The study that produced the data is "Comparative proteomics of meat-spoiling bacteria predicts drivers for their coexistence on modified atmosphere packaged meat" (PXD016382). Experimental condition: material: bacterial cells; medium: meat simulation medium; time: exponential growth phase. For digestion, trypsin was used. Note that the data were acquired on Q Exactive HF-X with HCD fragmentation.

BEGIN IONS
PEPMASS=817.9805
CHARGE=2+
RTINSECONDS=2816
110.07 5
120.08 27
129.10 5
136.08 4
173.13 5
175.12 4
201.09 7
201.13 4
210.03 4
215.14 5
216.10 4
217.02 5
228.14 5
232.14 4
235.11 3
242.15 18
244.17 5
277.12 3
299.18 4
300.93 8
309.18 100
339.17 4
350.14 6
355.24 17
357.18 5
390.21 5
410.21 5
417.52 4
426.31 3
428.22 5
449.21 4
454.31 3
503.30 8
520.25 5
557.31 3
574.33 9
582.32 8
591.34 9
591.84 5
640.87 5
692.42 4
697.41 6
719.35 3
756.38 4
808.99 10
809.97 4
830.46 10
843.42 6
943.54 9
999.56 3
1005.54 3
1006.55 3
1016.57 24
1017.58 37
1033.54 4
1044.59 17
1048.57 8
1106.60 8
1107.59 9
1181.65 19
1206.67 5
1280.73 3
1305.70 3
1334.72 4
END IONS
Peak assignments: 1181.65 is y_12, 242.15 is b_2, 1044.59 is y_11, 355.24 is b_3, 808.99 is parent-18^2, 830.46 is y_9, 943.54 is y_10, 582.32 is y_12-18^2, 697.41 is y_14^2, 228.14 is internal AVG, 110.07 is H immonium, 640.87 is y_13^2, 175.12 is y_1, 692.42 is b_6, 232.14 is y_2, 454.31 is b_4, 1280.73 is y_13, 426.31 is a_4
Best candidate: LQLVHTLNGSGLAVGR, 99%
Mods: none | Formula: C71H123N23O21 | Precursor mass error: +12.3 ppm | Bonds covered: 8 of 15 | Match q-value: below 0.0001 | Residues whose order the peaks leave open: L1-Q2, N8-V14